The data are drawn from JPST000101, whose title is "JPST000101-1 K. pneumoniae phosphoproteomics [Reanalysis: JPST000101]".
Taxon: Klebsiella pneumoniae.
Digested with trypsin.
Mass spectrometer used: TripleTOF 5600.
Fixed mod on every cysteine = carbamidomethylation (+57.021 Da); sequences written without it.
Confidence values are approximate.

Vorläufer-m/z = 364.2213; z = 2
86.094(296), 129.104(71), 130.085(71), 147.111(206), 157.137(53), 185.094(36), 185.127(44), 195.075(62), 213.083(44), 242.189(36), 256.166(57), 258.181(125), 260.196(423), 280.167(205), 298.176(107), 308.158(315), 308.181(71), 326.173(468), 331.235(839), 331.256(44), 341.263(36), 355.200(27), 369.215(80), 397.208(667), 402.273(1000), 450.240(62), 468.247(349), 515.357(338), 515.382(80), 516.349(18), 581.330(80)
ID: LDPAAIK
Certainty: 70%
Alternative assignments: none of these (30%)
Labelled peaks:
86.094(296) "immonium L/I", 129.104(71) "y1-H2O", 130.085(71) "y1-NH3", 147.111(206) "y1", 157.137(53) "?", 185.094(36) "?", 185.127(44) "internal-AI", 195.075(62) "?", 213.083(44) "?", 242.189(36) "y2-H2O", 256.166(57) "internal-AAI", 258.181(125) "?", 260.196(423) "y2", 280.167(205) "?", 298.176(107) "a3", 308.158(315) "b3-H2O", 308.181(71) "?", 326.173(468) "b3", 331.235(839) "y3", 331.256(44) "?", 341.263(36) "?", 355.200(27) "?", 369.215(80) "a4", 397.208(667) "b4", 402.273(1000) "y4", 450.240(62) "b5-H2O", 468.247(349) "b5", 515.357(338) "?", 515.382(80) "?", 516.349(18) "?", 581.330(80) "b6"